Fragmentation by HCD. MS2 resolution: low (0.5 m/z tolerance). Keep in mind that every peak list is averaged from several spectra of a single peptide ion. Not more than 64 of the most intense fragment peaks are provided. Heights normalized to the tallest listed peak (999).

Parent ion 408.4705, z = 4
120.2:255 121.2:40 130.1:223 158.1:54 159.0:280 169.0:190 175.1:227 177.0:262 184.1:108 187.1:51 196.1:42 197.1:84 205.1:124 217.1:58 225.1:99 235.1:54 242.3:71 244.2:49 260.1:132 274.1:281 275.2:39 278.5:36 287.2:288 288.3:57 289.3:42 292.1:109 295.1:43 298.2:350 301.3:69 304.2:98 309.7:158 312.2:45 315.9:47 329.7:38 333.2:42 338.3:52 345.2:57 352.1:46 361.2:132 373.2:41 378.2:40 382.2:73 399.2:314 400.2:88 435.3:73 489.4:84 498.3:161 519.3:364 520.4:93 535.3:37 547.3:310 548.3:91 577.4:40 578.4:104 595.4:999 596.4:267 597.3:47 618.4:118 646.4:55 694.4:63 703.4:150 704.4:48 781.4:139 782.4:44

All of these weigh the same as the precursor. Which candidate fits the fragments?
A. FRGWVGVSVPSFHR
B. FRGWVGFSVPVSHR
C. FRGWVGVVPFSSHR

It's B: FRGWVGFSVPVSHR.

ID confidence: confident, 99%
Peak labels:
595.4,y5
298.2,y5^2
399.2,y3
547.3,b4
287.2,b2-17
274.1,b4^2
159.0,Imm-W
596.4,y5 13C
120.2,Imm-F
175.1,y1
498.3,y4
703.4,b6
781.4,y7
361.2,b3
618.4,a5
578.4,y5-17
304.2,b2
548.3,b4 13C
400.2,y3 13C
694.4,y6
646.4,b5
704.4,b6 13C
312.2,y2
782.4,y7 13C
333.2,a3
577.4,y5-18